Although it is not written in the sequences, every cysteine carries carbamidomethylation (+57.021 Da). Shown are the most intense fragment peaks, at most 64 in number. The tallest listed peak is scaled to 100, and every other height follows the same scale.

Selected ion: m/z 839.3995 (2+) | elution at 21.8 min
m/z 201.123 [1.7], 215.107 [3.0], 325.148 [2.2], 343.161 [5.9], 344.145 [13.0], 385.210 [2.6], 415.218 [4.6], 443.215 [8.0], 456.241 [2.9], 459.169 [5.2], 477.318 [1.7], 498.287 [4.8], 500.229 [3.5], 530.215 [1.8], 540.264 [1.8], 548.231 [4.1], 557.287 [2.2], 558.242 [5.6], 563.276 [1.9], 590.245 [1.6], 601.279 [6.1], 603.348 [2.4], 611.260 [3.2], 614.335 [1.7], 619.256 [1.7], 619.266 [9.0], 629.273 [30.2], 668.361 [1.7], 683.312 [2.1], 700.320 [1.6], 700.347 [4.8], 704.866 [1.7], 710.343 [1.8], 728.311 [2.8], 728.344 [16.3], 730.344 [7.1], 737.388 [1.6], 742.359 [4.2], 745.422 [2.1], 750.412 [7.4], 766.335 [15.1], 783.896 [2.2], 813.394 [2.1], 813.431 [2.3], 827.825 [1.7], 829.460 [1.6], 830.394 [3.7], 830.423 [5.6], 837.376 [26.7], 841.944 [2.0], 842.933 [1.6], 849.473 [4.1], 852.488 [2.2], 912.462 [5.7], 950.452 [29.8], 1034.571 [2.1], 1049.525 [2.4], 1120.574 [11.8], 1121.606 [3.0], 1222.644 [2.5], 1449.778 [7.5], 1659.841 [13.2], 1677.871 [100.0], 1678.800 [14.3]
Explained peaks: {"201.12": "a2", "344.15": "b3", "385.21": "internal VDAV", "415.22": "a4", "443.22": "b4", "459.17": "internal EDVD", "530.22": "y4-H2O", "548.23": "y4", "558.24": "b5", "601.28": "a6", "611.26": "b6-H2O", "619.27": "y5", "629.27": "b6", "700.35": "a7", "710.34": "b7-H2O", "728.34": "b7", "766.34": "y6", "830.39": "parent-H2O^2+", "837.38": "y7", "912.46": "b9", "950.45": "y8", "1049.53": "y9", "1120.57": "y10"}
Shortlist:
* VEDVDAVLAFAEEDR (0.99)
Modified residues: none | Calculated monoisotopic mass: 1676.7893 Da | Intensity explained: 47% | Bonds covered: 9 of 14 | From protein: Glutamate 5-kinase (proB, B2UNZ7) | Protein positions: 183-197 | Observed mass: 1676.784 Da

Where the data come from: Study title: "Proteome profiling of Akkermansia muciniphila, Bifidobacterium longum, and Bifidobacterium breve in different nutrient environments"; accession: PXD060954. Organism of origin: Akkermansia muciniphila ATCC BAA-835. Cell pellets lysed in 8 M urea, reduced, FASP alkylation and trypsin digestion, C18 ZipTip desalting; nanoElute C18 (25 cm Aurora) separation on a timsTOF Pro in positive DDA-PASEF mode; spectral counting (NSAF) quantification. Conditions of this sample: strain: ATCC BAA-835; treatment: monoculture; medium: BHI base medium; material: cell pellet; time: 24 h. Protease used: trypsin. Note that the instrument was timsTOF Pro.